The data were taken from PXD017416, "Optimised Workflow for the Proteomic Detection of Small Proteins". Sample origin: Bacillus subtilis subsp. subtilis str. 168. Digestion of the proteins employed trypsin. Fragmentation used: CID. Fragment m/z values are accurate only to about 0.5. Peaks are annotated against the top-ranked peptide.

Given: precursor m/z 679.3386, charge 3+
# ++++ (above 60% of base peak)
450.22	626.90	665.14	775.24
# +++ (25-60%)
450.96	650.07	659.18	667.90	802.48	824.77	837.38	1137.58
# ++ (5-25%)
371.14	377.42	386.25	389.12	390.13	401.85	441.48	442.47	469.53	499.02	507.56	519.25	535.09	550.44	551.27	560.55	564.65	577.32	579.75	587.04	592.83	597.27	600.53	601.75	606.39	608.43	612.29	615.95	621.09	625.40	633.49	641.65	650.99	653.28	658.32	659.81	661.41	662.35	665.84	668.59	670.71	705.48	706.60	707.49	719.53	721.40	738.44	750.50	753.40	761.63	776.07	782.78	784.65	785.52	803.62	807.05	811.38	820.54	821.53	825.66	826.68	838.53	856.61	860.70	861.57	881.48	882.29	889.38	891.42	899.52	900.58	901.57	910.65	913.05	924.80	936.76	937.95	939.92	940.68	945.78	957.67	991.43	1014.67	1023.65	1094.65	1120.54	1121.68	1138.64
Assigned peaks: 519.25 is y4, 705.48 is y5, 802.48 is y6, 899.52 is y7, 450.22 is y7²⁺, 600.53 is y9²⁺, 650.07 is y10²⁺, 706.60 is y11²⁺, 775.24 is y12²⁺, 824.77 is y13²⁺, 889.38 is y14²⁺, 939.92 is y15²⁺, 626.90 is y15³⁺, 389.12 is b3, 625.40 is b5, 738.44 is b6, 837.38 is b7, 1023.65 is b8, 1137.58 is b9, 945.78 is b15²⁺, 881.48 is y7-H2O, 371.14 is b3-H2O, 803.62 is y6 isotope, 838.53 is b7 isotope, 1138.64 is b9 isotope
Hits:
1. (carb)-DTEVHIVWNPPWTRDK	70%